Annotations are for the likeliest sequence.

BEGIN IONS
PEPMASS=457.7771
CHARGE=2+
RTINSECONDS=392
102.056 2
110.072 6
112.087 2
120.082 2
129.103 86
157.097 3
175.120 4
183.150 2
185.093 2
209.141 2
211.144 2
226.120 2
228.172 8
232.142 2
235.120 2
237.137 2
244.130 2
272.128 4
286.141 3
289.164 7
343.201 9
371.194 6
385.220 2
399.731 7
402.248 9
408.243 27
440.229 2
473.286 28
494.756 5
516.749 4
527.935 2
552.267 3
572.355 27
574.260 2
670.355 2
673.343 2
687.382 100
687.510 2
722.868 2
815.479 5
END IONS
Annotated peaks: y1 175.120 | y2 232.142 | y3 289.164 | y4 402.248 | y5 473.286 | y6 572.355 | y7 687.382 | y8 815.479 | y8^2 408.243 | b2 228.172 | b3 343.201 | y4-NH3 385.220 | y7-NH3 670.355 | y8-NH3^2 399.731 | b2-NH3 211.144 | KD internal 244.130 | DVA internal 286.141 | R-NH3 immonium 112.087
Rank 1: VKDVAIGGR - very high, 99%
Modified residues: none; Formula: C39H71N13O12; Calculated mass: 913.5345 Da; Mass error: +5.6 ppm; Share of listed intensity explained: 63%; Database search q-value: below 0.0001; Source protein: 3-deoxy-8-phosphooctulonate synthase/3-deoxy-7-phosphoheptulonate synthase (DEACI_3137, A0A8S0X1Z1); Position in protein: 85-93; Residues the ladder does not order: none

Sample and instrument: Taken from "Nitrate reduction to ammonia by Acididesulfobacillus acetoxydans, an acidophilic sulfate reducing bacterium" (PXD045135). Biological source: Acididesulfobacillus acetoxydans. Sample details: strain: DSM 29876; material: cells; medium: anoxic basal medium with glycerol and yeast extract; time: mid-exponential phase; treatment: sulfate as electron acceptor (20 mM sulfate). Proteolysis: trypsin. Acquisition details: instrument Orbitrap Exploris 480, fragmentation HCD.